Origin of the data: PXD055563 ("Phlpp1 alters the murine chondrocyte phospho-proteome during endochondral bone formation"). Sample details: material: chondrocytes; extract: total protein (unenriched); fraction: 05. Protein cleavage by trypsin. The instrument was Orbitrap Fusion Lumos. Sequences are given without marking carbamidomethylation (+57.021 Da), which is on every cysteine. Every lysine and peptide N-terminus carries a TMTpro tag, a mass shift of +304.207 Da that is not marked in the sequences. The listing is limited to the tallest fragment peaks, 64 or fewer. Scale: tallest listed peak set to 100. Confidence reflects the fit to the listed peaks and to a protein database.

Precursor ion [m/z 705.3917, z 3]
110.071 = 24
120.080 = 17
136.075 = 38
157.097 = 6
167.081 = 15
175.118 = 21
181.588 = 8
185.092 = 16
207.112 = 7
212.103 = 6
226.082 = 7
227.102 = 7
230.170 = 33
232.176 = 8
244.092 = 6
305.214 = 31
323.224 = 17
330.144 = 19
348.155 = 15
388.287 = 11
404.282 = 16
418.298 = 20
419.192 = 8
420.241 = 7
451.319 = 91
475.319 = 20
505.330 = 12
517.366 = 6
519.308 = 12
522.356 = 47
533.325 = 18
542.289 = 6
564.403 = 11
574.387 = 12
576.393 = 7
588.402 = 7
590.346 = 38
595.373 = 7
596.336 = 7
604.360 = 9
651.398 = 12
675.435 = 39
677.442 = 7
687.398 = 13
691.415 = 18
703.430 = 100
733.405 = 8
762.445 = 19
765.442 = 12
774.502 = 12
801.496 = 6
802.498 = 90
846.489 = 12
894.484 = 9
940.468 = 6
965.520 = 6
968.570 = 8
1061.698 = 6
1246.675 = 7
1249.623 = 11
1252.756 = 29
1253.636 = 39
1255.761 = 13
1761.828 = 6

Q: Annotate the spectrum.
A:
451.319: y1
522.356: y2
651.398: y3
765.442: y4
894.484: y5
965.520: y6
418.298: b1
533.325: b2
590.346: b3
703.430: b4
802.498: b5
968.570: b7-H2O
505.330: a2
675.435: a4
774.502: a5
157.097: PS-CO internal
167.081: PS-H2O internal
185.092: PS internal
226.082: EN-H2O internal
244.092: EN internal
330.144: PSY-H2O internal
348.155: PSY internal
419.192: PSYA internal
136.075: Y immonium
305.214: whole tag

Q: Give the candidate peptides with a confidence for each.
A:
#1 LDGLVPSYAENEAK, probability 0.99

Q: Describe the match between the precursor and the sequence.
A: From the calculated m/z, 705.3924, an error of -0.9 ppm follows.

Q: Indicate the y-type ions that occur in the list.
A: y1, y2, y3, y4, y5 and y6.

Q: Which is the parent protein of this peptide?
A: Anthrax toxin receptor 2 (Antxr2, Q6DFX2), residues 151 to 164.

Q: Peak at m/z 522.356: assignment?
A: m/z 522.356 is due to y2, that is, the last 2 residues (AK), charge 1+.